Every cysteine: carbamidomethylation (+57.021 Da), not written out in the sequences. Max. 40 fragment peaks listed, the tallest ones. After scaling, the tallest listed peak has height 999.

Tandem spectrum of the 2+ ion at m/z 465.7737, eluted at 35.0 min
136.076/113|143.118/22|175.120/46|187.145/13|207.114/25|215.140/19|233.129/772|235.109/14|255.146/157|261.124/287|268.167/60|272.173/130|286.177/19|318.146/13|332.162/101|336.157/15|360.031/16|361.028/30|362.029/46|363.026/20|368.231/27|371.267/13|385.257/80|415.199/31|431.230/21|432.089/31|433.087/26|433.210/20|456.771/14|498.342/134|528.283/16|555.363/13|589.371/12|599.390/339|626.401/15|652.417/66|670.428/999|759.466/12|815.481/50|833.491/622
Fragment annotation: y1 at 175.12 | y2 at 272.17 | y3 at 385.26 | y4 at 498.34 | y5 at 599.39 | y6 at 670.43 | y7 at 833.49 | b2 at 261.12 | b3 at 332.16 | b4 at 433.21 | y2-NH3 at 255.15 | y3-NH3 at 368.23 | y6-H2O at 652.42 | y7-H2O at 815.48 | b4-H2O at 415.20 | b5-H2O at 528.28 | a2 at 233.13 | precursor-H2O^2+ at 456.77 | internal TI-CO at 187.15 | internal YA-CO at 207.11 | internal TI at 215.14 | internal YA at 235.11 | internal ATI-H2O at 268.17 | internal ATI at 286.18 | internal YAT-H2O at 318.15 | internal YAT at 336.16 | imm(Y) at 136.08
Potential peptides:
- PYATIIPR	secure
PTMs: none
Chemical formula: C44H71N11O11
Calculated mass: 929.5335 Da
Precursor mass error: -0.6 ppm
Share of listed intensity explained: 94%
Backbone bonds with an ion: 7 of 7
From protein: Histone-lysine N-methyltransferase SETD5 (SETD5, Q9C0A6)
Protein positions: 57-64
Neutral mass: 929.533 Da
Order taken from the database: none

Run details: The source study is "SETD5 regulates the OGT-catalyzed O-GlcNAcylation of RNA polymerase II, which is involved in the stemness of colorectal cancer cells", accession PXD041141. Sampled organism(s): Homo sapiens. Conditions of this sample: strain: HEK293T; material: cells, anti-FLAG immunoprecipitate (SETD5 gel band); genotype: Flag-SETD5 and OGT overexpression; treatment: Thiamet-G (OGA inhibitor); extract: anti-FLAG immunoprecipitation, in-gel tryptic digest. The protease used was trypsin. MS/MS on Orbitrap Fusion Lumos, fragmentation by HCD.